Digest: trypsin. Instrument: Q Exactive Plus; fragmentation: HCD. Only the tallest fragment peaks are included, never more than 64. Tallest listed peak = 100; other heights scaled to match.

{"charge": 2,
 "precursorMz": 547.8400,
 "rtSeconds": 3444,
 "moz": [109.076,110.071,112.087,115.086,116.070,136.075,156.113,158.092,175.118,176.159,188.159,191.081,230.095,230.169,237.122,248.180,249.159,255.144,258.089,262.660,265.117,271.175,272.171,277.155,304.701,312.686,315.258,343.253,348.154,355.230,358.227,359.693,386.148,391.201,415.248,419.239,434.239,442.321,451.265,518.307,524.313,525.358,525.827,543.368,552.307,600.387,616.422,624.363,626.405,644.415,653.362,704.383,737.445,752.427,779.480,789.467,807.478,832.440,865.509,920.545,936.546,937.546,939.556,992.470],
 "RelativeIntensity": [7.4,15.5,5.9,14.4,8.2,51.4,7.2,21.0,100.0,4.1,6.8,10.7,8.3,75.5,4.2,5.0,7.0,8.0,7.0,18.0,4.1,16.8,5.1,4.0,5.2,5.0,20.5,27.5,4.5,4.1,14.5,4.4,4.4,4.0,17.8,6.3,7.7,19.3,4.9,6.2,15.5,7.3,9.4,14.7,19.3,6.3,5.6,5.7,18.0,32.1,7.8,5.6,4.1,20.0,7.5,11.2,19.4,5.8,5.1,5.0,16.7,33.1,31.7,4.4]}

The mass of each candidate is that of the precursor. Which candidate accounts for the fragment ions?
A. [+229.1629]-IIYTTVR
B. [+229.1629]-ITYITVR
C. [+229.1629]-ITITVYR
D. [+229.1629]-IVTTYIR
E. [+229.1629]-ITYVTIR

Answer: D ([+229.1629]-IVTTYIR). b and y ions matched to peaks: 3 for A, 3 for B, 3 for C, 10 for D and 4 for E.

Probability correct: 99%
Annotation: 112.09 imm R-17; 136.08 imm Y; 158.09 y1-17; 175.12 y1; 230.17 intact tag; 237.12 internal TY-28; 249.16 internal YI-28; 265.12 internal TY; 271.18 y2-17; 277.16 internal YI; 315.26 a1; 343.25 b1; 434.24 y3-17; 442.32 b2; 451.27 y3; 525.36 b3-18; 543.37 b3; 552.31 y4; 616.42 a4; 626.41 b4-18; 644.42 b4; 653.36 y5; 752.43 y6; 779.48 a5; 789.47 b5-18; 807.48 b5